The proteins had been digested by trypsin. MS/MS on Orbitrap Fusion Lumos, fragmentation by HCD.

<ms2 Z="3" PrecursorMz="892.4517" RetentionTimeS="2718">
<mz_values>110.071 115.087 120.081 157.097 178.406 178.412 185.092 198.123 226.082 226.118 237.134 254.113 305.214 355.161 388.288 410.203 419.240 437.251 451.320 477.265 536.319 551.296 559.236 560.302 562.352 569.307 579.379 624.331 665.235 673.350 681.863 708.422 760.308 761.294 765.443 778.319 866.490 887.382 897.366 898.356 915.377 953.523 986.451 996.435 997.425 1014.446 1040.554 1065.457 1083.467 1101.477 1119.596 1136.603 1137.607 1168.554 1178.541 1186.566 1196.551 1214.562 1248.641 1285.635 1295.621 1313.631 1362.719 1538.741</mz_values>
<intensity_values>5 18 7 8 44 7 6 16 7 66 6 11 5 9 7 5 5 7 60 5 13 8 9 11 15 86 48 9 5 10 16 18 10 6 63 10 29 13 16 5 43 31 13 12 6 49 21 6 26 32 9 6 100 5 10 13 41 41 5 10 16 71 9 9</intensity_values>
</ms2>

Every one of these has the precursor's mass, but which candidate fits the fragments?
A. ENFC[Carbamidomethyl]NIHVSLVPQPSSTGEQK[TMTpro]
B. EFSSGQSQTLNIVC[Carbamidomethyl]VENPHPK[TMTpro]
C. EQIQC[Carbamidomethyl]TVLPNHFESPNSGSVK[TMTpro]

Answer: A, ENFC[Carbamidomethyl]NIHVSLVPQPSSTGEQK[TMTpro]. Ion types: b and y; matched: 20 for A, 1 for B and 1 for C.

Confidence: 99%
Annotated peaks:
1137.61: y8
569.31: y8^2
1313.63: b11
226.12: internal PQ
765.44: y4
451.32: y1
1014.45: b8
579.38: y2
915.38: b7
1196.55: b10-H2O
1214.56: b10
1101.48: b9
953.52: y6
866.49: y5
1083.47: b9-H2O
1040.55: y7
708.42: y3
1295.62: b11-H2O
198.12: internal PQ-CO
681.86: y10^2
897.37: b7-H2O
562.35: y2-NH3
887.38: a7
1186.57: a10
986.45: a8
996.44: b8-H2O
560.30: y8-H2O^2
778.32: b6
673.35: y10-NH3^2
1285.64: a11
760.31: b6-H2O
559.24: internal PSSTGE
1362.72: y10
1119.60: y8-H2O
1538.74: b13
624.33: y9-H2O^2
157.10: internal PS-CO
226.08: b2-H2O
120.08: imm(F)
437.25: internal IHVS
997.43: b8-NH3
761.29: b6-NH3
237.13: internal HV
185.09: internal PS
1248.64: y9-NH3
898.36: b7-NH3
305.21: whole tag
665.24: b5
110.07: imm(H)
410.20: internal PQPS
477.27: y6^2